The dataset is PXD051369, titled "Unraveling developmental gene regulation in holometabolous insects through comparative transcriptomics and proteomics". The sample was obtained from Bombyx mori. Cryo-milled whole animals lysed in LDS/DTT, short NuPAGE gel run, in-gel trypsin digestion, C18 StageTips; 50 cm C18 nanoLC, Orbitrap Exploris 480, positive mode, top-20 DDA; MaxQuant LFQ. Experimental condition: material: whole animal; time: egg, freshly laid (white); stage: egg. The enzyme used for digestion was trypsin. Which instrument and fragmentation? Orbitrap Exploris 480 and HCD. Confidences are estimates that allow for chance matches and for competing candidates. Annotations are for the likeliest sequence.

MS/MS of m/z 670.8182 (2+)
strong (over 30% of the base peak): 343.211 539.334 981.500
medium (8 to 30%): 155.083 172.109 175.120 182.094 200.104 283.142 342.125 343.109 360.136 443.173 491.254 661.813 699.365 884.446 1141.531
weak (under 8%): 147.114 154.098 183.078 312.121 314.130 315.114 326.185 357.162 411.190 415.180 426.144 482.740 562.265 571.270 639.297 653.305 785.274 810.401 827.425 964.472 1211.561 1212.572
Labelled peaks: 175.120 -> y1 | 343.211 -> y3 | 539.334 -> y5 | 699.365 -> y6 | 827.425 -> y7 | 884.446 -> y8 | 981.500 -> y9 | 491.254 -> y9++ | 1141.531 -> y10 | 571.270 -> y10++ | 1212.572 -> y11 | 200.104 -> b2 | 360.136 -> b3 | 326.185 -> y3-NH3 | 810.401 -> y7-NH3 | 964.472 -> y9-NH3 | 482.740 -> y9-NH3++ | 182.094 -> b2-H2O | 183.078 -> b2-NH3 | 342.125 -> b3-H2O | 343.109 -> b3-NH3 | 785.274 -> b7-NH3 | 172.109 -> a2 | 661.813 -> precursor-H2O++ | 155.083 -> int(PG) | 283.142 -> int(PGQ) | 315.114 -> int(C[Carbamidomethyl]PG) | 357.162 -> int(C[Carbamidomethyl]PV) | 443.173 -> int(C[Carbamidomethyl]PGQ) | 639.297 -> int(PGQC[Carbamidomethyl]PV)
ID: QAC[Carbamidomethyl]PGQC[Carbamidomethyl]PVPAR
Confidence: 0.99
Modifications: carbamidomethylation on C3 and carbamidomethylation on C7; Elemental formula: C54H89N19O17S2; Theoretical neutral mass: 1339.6125 Da; Precursor error: +6.9 ppm; Bond coverage: 9 of 11; Precursor neutral mass: 1339.622 Da; Order not fixed by the main ion series: P8-V9, P10-A11